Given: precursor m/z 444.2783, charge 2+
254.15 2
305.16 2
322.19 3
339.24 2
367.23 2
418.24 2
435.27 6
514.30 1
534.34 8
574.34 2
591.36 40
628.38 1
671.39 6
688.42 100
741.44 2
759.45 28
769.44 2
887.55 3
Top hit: KAPGVIFR 0.99
PTMs: none
Monoisotopic mass: 886.5389 Da
Precursor error: +3.6 ppm
Matched intensity: 97%
Protein match: ATP synthase subunit alpha (atpA, A5FL34)
Assignments:
254.15 2 int(PGV)
305.16 2 y2-NH3
322.19 3 y2
339.24 2 ?
367.23 2 int(PGVI)
418.24 2 y3-NH3
435.27 6 y3
514.30 1 int(PGVIF)
534.34 8 y4
574.34 2 y5-NH3
591.36 40 y5
628.38 1 ?
671.39 6 y6-NH3
688.42 100 y6
741.44 2 ?
759.45 28 y7
769.44 2 ?
887.55 3 precursor

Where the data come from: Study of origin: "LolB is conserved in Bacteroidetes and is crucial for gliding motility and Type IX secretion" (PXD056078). The sample derives from Flavobacterium johnsoniae. Cleaved with trypsin. The peptides were measured on timsTOF Pro.